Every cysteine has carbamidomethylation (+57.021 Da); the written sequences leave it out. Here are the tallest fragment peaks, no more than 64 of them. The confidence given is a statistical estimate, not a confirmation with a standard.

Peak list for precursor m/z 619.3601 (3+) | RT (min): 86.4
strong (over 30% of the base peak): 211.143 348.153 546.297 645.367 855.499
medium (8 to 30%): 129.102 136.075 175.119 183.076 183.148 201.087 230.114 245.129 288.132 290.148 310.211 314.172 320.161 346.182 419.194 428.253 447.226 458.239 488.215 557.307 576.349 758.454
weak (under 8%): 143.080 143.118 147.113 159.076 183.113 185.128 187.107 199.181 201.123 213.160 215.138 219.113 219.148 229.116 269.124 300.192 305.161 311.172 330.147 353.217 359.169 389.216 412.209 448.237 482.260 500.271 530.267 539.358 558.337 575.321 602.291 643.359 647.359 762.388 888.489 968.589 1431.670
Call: AAFVSVLAEIPLVVTGNR (prob. 0.99)
Calculated monoisotopic mass: 1855.0567 Da
Precursor error: +0.9 ppm
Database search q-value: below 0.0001
Neutral mass: 1855.058 Da
Order not shown by the fragments: S5-V6, L7-E9, G16-N17
Peak labels: 143.080: b2+, 159.076: internal TG, 175.119: y1+, 183.076: internal AE-H2O, 183.113: internal VT-H2O, 183.148: internal IP-CO, 185.128: internal LA, 187.107: internal VS, 201.087: internal AE, 201.123: internal VT, 211.143: internal IP, 213.160: internal VL, 219.113: internal AF, 290.148: b3+, 300.192: internal SVL, 310.211: internal PLV, 314.172: internal LAE, 346.182: y3+, 389.216: b4+, 428.253: y8++, 447.226: y4+, 458.239: b5-H2O+, 546.297: y5+, 557.307: b6-H2O+, 575.321: b6+, 645.367: y6+, 758.454: y7+, 855.499: y8+, 888.489: b9+, 968.589: y9+

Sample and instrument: The sample was sourced from Phaeodactylum tricornutum. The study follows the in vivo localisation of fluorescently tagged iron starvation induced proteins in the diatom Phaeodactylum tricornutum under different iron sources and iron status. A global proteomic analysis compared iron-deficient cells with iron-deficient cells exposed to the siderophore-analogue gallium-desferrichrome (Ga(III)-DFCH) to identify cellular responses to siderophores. Conditions of this sample: material: cells. Cleaved with trypsin. Tandem mass spectra were obtained on Q Exactive Plus.